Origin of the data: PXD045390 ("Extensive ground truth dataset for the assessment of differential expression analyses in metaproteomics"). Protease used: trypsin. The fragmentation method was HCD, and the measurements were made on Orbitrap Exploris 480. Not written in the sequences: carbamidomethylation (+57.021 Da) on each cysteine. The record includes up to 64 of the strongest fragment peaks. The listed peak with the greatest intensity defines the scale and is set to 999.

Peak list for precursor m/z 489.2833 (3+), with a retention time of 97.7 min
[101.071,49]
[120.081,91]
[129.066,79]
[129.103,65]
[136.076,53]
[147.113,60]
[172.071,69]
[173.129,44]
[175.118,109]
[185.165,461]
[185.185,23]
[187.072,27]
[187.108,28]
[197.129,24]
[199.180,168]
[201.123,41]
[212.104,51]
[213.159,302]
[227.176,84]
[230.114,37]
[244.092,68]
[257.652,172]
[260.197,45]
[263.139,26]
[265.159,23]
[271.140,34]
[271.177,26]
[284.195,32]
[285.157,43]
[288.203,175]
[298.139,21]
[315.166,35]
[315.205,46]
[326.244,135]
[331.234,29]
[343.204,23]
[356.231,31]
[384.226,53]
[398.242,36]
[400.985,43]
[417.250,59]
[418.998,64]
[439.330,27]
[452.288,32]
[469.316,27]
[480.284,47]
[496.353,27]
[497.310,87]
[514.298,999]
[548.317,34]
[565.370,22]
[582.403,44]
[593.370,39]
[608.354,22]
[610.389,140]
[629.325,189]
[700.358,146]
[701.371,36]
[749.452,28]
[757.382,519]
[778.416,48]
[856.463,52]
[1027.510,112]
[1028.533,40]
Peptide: VILIGNVGADPEIR
Confidence: near certain, 99%
Mods: none; Calculated mass: 1464.8300 Da; Precursor error: -1.3 ppm; Backbone bonds with an ion: 12 of 13; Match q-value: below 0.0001; Precursor neutral mass: 1464.828 Da; Residues the ladder does not order: V1-I2
Explained peaks: 175.118: y1, 288.203: y2, 417.250: y3, 514.298: y4, 257.652: y4²⁺, 629.325: y5, 315.166: y5²⁺, 700.358: y6, 757.382: y7, 1027.510: y10, 213.159: b2, 326.244: b3, 439.330: b4, 496.353: b5, 610.389: b6, 271.177: y2-NH3, 593.370: b6-NH3, 749.452: b8-NH3, 185.165: a2, 101.071: int(GA-CO), 129.066: int(GA), 172.071: int(GN), 187.072: int(AD), 199.180: int(IL-CO), 227.176: int(IL), 244.092: int(GAD), 271.140: int(GNV), 284.195: int(LIG), 285.157: int(IGN), 384.226: int(IGNV), 398.242: int(LIGN)